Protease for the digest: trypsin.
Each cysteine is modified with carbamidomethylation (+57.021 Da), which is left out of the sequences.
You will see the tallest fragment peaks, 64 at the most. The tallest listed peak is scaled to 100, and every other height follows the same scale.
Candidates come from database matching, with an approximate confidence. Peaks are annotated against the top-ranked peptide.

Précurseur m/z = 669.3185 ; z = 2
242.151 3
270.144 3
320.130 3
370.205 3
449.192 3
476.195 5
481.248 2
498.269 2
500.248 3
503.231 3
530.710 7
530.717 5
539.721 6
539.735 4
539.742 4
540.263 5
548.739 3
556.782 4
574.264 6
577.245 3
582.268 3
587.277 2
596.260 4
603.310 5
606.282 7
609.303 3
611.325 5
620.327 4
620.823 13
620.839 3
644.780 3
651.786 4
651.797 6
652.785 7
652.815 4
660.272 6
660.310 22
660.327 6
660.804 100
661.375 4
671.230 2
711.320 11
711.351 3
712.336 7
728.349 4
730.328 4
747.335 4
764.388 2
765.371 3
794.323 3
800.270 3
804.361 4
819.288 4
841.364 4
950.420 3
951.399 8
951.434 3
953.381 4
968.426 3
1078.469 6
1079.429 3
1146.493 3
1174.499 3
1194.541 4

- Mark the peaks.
    503.231 y3
  574.264 y4
  711.320 y5
  968.426 y7
  548.739 y8^2
  242.151 b2
  370.205 b3
  498.269 b4
  539.721 b8^2
  596.260 b9^2
  950.420 y7-H2O
  951.399 y7-NH3
  476.195 y7-NH3^2
  1078.469 y8-H2O
  539.742 y8-H2O^2
  481.248 b4-NH3
  609.303 b5-H2O
  747.335 b6-NH3
  530.717 b8-H2O^2
  1174.499 b9-NH3
  620.327 p-H3PO4^2
  660.310 p-H2O^2
  660.804 p-NH3^2

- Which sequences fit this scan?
  QLQQEHAY(+79.97)LK
Posterior probability: 99%

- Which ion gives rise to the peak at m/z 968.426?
  You are looking at y7 at m/z 968.426, which corresponds to the last 7 residues (QEHAYLK), charge 1+.